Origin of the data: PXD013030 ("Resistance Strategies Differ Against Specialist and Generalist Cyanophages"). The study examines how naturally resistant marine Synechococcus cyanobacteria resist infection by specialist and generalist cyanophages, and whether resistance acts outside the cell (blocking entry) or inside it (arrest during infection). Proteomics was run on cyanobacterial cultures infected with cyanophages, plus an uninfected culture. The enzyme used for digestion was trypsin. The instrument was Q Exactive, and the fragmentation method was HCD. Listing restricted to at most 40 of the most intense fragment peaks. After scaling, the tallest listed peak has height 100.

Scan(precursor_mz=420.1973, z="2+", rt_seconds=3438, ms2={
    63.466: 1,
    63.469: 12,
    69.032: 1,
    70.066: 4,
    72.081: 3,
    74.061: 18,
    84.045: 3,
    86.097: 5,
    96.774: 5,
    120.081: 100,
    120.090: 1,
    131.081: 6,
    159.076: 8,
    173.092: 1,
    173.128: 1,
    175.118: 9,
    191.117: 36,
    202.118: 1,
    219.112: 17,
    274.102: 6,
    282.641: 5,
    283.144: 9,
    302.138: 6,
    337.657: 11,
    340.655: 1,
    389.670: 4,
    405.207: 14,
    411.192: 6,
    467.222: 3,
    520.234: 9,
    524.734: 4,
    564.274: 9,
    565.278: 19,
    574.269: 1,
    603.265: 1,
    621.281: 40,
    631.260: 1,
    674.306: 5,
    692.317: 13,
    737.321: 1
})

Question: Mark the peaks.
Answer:
  74.061 immonium T
  84.045 immonium E-18
  120.081 immonium F
  173.092 AT internal
  175.118 y1
  191.117 a2
  219.112 b2
  302.138 y5-18^2
  337.657 y6-18^2
  405.207 y3
  411.192 precursor-18^2
  520.234 y4
  603.265 y5-18
  621.281 y5
  674.306 y6-18
  692.317 y6

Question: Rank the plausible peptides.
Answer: FATDTER [very strong, 99%]

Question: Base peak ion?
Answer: The peak at m/z 120.081 comes from immonium F, that is, the immonium ion of phenylalanine.

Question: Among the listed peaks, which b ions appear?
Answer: b2.

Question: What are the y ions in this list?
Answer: y1, y3, y4, y5 and y6.

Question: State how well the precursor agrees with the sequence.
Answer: Error -2.4 ppm vs. calculated m/z 420.1983.